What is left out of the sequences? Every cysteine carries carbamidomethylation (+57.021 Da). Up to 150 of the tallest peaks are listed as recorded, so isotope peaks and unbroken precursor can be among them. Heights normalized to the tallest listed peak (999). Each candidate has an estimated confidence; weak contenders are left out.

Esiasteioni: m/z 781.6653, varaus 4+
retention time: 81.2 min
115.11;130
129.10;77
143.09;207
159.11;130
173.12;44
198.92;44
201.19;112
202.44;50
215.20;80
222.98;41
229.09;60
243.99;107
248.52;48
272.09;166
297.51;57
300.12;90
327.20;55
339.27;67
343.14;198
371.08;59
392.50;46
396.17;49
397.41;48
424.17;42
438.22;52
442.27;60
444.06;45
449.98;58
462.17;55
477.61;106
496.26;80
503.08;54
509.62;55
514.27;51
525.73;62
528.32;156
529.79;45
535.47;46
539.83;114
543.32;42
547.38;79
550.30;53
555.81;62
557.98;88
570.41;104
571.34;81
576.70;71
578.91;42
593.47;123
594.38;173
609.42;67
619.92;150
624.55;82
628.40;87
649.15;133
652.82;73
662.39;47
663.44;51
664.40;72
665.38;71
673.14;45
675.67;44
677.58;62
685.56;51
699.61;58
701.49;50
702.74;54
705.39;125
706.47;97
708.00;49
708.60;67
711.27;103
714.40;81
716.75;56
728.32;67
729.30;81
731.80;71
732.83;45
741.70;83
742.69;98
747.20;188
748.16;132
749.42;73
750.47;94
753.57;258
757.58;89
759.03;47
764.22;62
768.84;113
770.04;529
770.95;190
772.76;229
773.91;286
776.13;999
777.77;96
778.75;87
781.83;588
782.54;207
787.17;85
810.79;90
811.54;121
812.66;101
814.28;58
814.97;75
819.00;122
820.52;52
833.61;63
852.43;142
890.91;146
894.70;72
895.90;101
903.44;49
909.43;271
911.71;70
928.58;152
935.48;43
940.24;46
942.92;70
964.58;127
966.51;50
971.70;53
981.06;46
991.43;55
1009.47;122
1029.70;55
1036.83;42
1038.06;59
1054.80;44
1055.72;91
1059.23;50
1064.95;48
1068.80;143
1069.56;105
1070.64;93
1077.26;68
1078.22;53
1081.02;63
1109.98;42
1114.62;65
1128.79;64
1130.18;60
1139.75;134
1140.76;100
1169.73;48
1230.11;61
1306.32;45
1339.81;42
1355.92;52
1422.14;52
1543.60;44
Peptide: AAEAVEIVSVVGEKDLSTSVAGAEFAPHLAR (0.90)
Modifications: none
Chemical formula: C137H223N37O46
Precursor error: +2.3 ppm
Intensity explained: 14%
Bonds covered: 11 of 30
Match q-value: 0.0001
Peak identities:
mz,ion
496.26,y4
593.47,y5
664.40,y6
811.54,y7
1139.75,y11
570.41,y11(2+)
619.92,y12(2+)
757.58,y15(2+)
143.09,b2
272.09,b3
343.14,b4
442.27,b5
852.43,b9-H2O
115.11,a2
1068.80,b11 or y10
1140.76,y11 13C

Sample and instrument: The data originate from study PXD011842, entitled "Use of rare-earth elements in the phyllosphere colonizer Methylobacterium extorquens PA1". Source organism: Methylorubrum extorquens PA1. Experimental condition: strain: PA1; material: bacterial cells; setting: in planta (Arabidopsis thaliana phyllosphere). Cleavage enzyme: trypsin. Data were collected with HCD fragmentation on Orbitrap Fusion. Low-resolution MS/MS; allow 0.5 m/z on fragment masses.